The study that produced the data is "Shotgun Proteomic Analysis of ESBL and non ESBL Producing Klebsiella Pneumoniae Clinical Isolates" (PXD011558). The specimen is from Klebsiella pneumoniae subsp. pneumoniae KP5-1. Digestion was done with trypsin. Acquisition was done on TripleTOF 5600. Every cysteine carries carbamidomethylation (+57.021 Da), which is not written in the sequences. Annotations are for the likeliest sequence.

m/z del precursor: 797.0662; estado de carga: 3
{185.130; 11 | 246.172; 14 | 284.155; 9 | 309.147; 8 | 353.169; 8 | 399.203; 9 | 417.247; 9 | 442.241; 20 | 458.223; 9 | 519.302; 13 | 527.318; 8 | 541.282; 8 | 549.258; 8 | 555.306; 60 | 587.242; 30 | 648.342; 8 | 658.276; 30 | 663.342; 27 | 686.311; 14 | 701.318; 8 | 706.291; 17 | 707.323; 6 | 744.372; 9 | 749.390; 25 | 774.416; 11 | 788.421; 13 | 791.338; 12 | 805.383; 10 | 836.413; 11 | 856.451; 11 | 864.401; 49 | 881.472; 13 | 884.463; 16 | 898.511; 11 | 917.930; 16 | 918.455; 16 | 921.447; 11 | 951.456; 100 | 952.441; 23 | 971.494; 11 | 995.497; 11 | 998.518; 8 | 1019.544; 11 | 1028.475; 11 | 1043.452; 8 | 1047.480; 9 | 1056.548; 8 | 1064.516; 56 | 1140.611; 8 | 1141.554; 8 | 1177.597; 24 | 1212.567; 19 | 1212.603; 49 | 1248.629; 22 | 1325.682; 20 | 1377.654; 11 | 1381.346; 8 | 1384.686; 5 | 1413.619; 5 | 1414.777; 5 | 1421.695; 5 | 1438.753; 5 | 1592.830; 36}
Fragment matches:
b2 185.130
y2 246.172
b5 442.241
y4 519.302
a6 527.318
b6 555.306
internal-PTQME 587.242
y5 648.342
internal-PTQMEA 658.276
y6 749.390
y7 864.401
b9 881.472
y16 2+ 917.930
y8 951.456
b10-NH3 995.497
y9-NH3 1047.480
y9 1064.516
b11 1141.554
y10 1177.597
b12 1212.603
y11 1248.629
b13 1325.682
y12 1377.654
b14-NH3 1421.695
b14 1438.753
Candidate: LAEAGIPTQMEALLSDTECLVK 99%
PTMs: only the fixed ones
Mass error: -6.2 ppm
Share of listed intensity explained: 59%
Bond coverage: 14 of 21
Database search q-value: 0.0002
Taxon: Klebsiella pneumoniae
Observed mass: 2388.177 Da